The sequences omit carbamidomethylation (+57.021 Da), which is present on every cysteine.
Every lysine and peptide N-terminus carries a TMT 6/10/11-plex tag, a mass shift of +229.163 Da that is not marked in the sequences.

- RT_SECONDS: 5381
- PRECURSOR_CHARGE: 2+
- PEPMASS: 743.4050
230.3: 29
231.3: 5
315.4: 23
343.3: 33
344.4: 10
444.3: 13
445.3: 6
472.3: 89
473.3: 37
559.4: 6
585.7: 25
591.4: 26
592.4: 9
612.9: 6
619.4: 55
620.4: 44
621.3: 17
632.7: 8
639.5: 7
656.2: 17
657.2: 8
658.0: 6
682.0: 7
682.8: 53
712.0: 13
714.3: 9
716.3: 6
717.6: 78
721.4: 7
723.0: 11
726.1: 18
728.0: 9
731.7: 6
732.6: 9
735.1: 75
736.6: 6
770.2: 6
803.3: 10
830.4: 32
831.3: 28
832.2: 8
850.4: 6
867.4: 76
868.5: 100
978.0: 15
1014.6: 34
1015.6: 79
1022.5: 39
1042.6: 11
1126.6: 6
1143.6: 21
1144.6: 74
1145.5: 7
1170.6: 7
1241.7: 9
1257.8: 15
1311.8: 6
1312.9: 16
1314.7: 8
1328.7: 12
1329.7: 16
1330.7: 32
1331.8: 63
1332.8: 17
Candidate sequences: {"IEFPNPNQAAR": "secure"}
Theoretical neutral mass: 1484.7939 Da
Precursor error: +1.1 ppm
Share of listed intensity explained: 32%
Backbone bonds with an ion: 8 of 10
Protein match: 26S proteasome regulatory subunit 8 (PAPYR_6865, A0ABQ8UED2)
Residues: 296-306
Organism: Paratrimastix pyriformis
Neutral mass: 1484.795 Da
Residues whose order the peaks leave open: Q8-A10
Assigned peaks: 445.3 = y4, 559.4 = y5, 656.2 = y6, 867.4 = y8, 1014.6 = y9, 1143.6 = y10, 343.3 = b1, 472.3 = b2, 619.4 = b3, 716.3 = b4, 830.4 = b5, 1311.8 = b10, 639.5 = y6-NH3, 850.4 = y8-NH3, 1126.6 = y10-NH3, 444.3 = a2, 591.4 = a3, 473.3 = b2 M+1, 657.2 = y6 M+1

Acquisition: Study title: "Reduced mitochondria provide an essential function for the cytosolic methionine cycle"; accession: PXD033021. Material from Paratrimastix pyriformis was analysed. Recorded for this sample: material: cells; tmt channels: differential centrifugation subcellular fractions (LOPIT). The protein sample was treated with trypsin for digestion. Spectra were recorded on Orbitrap Fusion using CID fragmentation. Fragment tolerance: 0.5 m/z.